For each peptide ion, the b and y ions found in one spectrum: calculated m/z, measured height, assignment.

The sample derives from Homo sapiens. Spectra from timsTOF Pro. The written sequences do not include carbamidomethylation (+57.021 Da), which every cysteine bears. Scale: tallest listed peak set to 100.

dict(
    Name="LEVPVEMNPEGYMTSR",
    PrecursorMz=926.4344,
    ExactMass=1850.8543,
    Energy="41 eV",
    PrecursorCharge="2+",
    mz=[342.202, 439.255, 494.239, 714.324, 912.450, 940.419, 1054.462, 1510.667],
    ab=[57.2, 100.0, 56.5, 61.6, 39.1, 58.7, 58.0, 33.3],
    ion=["b3", "b4", "y4", "y6", "b8", "y8", "y9", "y13"]
)

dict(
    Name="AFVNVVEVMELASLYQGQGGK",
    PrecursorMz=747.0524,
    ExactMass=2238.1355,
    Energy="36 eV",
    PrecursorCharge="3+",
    mz=[261.156, 446.236, 531.293, 561.301, 574.294, 630.361, 691.343, 737.358, 759.404, 850.442, 858.472, 937.474, 989.512, 1008.511, 1118.555, 1302.676],
    ab=[100.0, 41.0, 23.6, 39.3, 51.1, 35.4, 68.6, 30.3, 11.8, 27.0, 28.7, 50.0, 25.9, 30.9, 5.1, 5.6],
    ion=["y3", "y5", "b5", "y11²⁺", "y6", "b6", "y13²⁺", "y7", "b7", "y8", "b8", "y9", "b9", "y10", "b10", "b12"]
)

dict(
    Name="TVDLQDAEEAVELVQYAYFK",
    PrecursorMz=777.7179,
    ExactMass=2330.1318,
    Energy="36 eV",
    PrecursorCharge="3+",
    mz=[294.181, 457.245, 459.740, 528.282, 557.293, 691.345, 743.357, 819.404, 872.400, 918.472, 1001.442, 1031.556, 1072.479, 1160.599, 1171.548, 1259.667, 1300.590, 1330.704],
    ab=[55.1, 53.0, 75.5, 100.0, 86.4, 51.7, 52.4, 67.3, 55.1, 41.5, 49.0, 47.6, 21.1, 38.8, 59.2, 49.7, 44.2, 61.9],
    ion=["y2", "y3", "y7²⁺", "y4", "b5", "y5", "b7", "y6", "b8", "y7", "b9", "y8", "b10", "y9", "b11", "y10", "b12", "y11"]
)

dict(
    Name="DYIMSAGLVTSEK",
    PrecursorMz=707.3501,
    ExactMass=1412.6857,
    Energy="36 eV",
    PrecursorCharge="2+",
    mz=[279.098, 392.182, 464.235, 563.304, 676.388, 733.409, 738.313, 804.446, 891.478, 1022.519, 1135.603],
    ab=[53.4, 32.2, 34.7, 47.0, 20.3, 14.0, 35.2, 44.1, 60.2, 100.0, 38.1],
    ion=["b2", "b3", "y4", "y5", "y6", "y7", "b7", "y8", "y9", "y10", "y11"]
)

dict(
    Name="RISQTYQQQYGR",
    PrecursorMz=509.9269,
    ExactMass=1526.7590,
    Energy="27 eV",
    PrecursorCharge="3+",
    mz=[395.204, 485.283, 523.262, 586.331, 651.321, 749.394, 779.379, 877.453, 942.443],
    ab=[100.0, 59.4, 42.2, 50.5, 94.3, 51.6, 64.6, 46.4, 22.4],
    ion=["y3", "b4", "y4", "b5", "y5", "b6", "y6", "b7", "y7"]
)